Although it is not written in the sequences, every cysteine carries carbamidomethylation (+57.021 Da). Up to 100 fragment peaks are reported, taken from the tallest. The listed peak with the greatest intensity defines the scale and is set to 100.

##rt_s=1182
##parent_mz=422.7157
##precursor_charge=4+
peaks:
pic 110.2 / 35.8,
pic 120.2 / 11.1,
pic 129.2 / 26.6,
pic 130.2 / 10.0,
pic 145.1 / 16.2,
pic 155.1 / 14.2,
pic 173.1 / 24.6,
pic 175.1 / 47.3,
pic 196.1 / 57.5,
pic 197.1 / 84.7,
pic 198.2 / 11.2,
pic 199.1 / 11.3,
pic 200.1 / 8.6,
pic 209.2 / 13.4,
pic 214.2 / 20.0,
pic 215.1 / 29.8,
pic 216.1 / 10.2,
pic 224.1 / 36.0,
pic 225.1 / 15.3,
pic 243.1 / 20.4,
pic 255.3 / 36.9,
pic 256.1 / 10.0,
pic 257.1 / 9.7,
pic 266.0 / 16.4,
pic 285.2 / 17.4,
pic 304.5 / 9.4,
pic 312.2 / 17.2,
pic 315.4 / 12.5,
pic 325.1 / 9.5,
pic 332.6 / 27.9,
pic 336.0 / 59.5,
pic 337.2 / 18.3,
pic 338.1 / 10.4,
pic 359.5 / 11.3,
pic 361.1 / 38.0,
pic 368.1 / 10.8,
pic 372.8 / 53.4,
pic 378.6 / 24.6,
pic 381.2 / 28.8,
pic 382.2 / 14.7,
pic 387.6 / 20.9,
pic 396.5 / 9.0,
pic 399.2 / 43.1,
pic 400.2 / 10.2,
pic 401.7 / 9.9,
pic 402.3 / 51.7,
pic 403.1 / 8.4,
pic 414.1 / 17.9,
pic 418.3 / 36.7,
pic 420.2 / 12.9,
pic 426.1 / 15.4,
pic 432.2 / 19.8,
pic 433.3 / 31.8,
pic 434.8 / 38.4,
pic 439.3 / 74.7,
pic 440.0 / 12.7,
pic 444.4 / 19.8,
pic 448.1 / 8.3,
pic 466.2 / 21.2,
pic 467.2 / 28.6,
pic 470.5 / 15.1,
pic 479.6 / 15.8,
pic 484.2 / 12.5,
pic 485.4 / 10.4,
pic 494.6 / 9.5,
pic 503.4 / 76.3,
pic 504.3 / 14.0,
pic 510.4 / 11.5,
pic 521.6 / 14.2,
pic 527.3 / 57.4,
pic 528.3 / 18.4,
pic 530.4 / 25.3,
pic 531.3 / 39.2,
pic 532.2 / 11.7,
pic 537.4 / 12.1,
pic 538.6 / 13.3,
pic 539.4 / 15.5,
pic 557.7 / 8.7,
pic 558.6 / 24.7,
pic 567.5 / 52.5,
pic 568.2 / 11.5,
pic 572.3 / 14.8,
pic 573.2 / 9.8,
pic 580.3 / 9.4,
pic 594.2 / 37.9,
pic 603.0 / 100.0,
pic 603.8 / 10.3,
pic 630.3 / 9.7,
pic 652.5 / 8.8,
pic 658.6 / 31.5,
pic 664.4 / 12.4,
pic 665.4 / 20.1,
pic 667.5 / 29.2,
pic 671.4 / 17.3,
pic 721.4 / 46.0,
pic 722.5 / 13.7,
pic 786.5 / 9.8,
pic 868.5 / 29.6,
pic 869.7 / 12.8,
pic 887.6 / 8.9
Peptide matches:
1. QLLEAGAHFGHQSHR (0.99)
Modified residues: none | Calculated mass: 1686.8339 Da | Bond coverage: 11 of 14 | Protein: Small ribosomal subunit protein uS2 (rpsB, A9W4G3) | Location: 9-23 | Precursor neutral mass: 1686.834 Da
Identified fragments: Imm-H (110.2), y1 (175.1), a2 (214.2), b2-18 (224.1), y2 (312.2), y8^3 (336.0), y3-18 (381.2), y3 (399.2), y3 13C (400.2), precursor-18^4 (418.3), y7^2 (434.8), b4 or b9^2 (484.2), y8^2 (503.4), y4 (527.3), y4 13C (528.3), y10^2 (567.5), y11^2 (603.0), y5 (664.4), y12^2 (667.5), y6 (721.4), y6 13C (722.5), y7 (868.5), y7 13C (869.7)

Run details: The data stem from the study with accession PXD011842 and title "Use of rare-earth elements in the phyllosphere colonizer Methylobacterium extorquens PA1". Sample organism: Methylorubrum extorquens PA1. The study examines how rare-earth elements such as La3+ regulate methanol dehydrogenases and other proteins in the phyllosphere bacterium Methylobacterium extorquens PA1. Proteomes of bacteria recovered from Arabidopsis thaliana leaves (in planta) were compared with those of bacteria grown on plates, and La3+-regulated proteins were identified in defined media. Sample details: strain: PA1; material: bacterial cells; setting: in planta (Arabidopsis thaliana phyllosphere). The protease here was trypsin. The mass spectrometer used was Orbitrap Fusion, with HCD as the fragmentation method. Low-resolution MS/MS; allow 0.5 m/z on fragment masses.